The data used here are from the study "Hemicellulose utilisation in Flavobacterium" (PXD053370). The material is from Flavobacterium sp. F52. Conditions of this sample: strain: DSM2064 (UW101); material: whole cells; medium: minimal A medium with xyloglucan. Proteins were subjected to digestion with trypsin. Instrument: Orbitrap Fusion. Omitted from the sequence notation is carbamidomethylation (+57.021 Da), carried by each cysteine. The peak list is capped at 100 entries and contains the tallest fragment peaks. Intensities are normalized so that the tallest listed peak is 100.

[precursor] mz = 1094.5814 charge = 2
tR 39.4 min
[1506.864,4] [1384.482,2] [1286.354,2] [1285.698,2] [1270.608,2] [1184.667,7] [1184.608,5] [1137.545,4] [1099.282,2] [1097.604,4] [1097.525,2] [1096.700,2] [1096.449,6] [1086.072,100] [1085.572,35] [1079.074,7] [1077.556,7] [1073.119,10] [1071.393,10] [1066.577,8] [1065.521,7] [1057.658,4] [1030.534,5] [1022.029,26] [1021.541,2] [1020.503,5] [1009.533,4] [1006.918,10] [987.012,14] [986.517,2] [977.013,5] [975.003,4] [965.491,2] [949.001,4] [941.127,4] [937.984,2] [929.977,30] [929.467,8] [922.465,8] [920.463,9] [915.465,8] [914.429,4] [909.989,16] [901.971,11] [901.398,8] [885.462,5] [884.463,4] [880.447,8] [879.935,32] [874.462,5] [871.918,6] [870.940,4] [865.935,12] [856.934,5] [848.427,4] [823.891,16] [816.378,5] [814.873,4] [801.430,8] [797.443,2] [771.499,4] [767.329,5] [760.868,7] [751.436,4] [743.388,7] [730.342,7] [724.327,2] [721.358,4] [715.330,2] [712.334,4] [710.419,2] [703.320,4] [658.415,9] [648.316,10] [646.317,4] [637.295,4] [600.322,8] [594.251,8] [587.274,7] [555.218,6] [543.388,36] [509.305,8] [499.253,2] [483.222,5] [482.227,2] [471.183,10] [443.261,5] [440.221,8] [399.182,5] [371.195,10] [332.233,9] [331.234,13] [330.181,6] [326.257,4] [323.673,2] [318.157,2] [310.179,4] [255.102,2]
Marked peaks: 331.234 = y3, 543.388 = y5, 658.415 = y6, 771.499 = y7, 1285.698 = y11, 1030.534 = y18++, 371.195 = b3, 499.253 = b4, 646.317 = b5, 879.935 = b15++, 929.467 = b16++, 1021.541 = b18++, 965.491 = y17-NH3++, 1022.029 = y18-NH3++, 482.227 = b4-NH3, 730.342 = b6-NH3, 885.462 = b8-H2O, 1270.608 = b11-H2O, 814.873 = b14-NH3++, 870.940 = b15-H2O++, 920.463 = b16-H2O++, 977.013 = b17-H2O++, 1085.572 = precursor-H2O++, 1086.072 = precursor-NH3++
Rank 1: QIEQFTVGNDRELDLVLAK (very high)
Chemical formula: C96H158N26O32; Intensity explained: 42%; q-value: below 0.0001; Protein match: Argininosuccinate lyase (argH, A0AAC9D488); Measured neutral mass: 2187.148 Da